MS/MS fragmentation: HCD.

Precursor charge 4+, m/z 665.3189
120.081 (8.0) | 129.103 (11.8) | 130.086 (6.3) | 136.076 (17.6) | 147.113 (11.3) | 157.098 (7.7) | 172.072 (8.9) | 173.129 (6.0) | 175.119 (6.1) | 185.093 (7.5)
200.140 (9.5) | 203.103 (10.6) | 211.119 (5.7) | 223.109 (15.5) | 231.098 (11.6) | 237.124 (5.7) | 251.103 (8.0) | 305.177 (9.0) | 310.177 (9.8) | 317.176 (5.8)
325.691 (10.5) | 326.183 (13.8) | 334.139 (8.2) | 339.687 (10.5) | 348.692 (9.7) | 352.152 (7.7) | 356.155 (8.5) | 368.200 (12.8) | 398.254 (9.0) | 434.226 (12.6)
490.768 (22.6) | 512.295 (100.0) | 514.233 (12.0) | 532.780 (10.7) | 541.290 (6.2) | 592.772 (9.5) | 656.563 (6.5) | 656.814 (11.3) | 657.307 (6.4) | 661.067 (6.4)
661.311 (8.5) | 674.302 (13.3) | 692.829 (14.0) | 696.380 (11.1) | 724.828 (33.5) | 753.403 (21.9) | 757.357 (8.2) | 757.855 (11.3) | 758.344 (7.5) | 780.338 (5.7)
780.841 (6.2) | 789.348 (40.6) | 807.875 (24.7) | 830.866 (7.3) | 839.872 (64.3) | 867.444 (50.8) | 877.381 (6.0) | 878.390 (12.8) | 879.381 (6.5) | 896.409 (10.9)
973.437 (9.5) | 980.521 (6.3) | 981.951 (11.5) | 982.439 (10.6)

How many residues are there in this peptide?
It has 24 residues.

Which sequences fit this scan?
ARVANPSGNLTETYVQDRGDGM(ox)YK - 99%

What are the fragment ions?
147.113: y1
310.177: y2
514.233: y4
592.772: y10^2
674.302: y11^2
724.828: y12^2
789.348: y13^2
839.872: y14^2
896.409: y15^2
981.951: y17^2
398.254: b4
512.295: b5
305.177: b6^2
696.380: b7
348.692: b7^2
753.403: b8
867.444: b9
434.226: b9^2
980.521: b10
490.768: b10^2
541.290: b11^2
129.103: y1-H2O
130.086: y1-NH3
692.829: y12-CH4SO^2
780.338: y13-H2O^2
780.841: y13-NH3^2
807.875: y14-CH4SO^2
830.866: y14-H2O^2
973.437: y17-NH3^2
211.119: b2-NH3
339.687: b7-H2O^2
368.200: b8-H2O^2
532.780: b11-NH3^2
661.067: prec-NH3^4
157.098: internal PS-CO
172.072: internal GN
185.093: internal PS
203.103: internal TE-CO
231.098: internal TE
356.155: internal NPSG
136.076: imm(Y)

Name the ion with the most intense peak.
The signal at m/z 512.295 is annotated b5: the first 5 residues (ARVAN), charge 1+.

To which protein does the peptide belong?
Filamin-A (FLNA, P21333), residues 1295 to 1318.

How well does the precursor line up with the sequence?
Compared with the calculated m/z (665.3199), the error amounts to -1.5 ppm.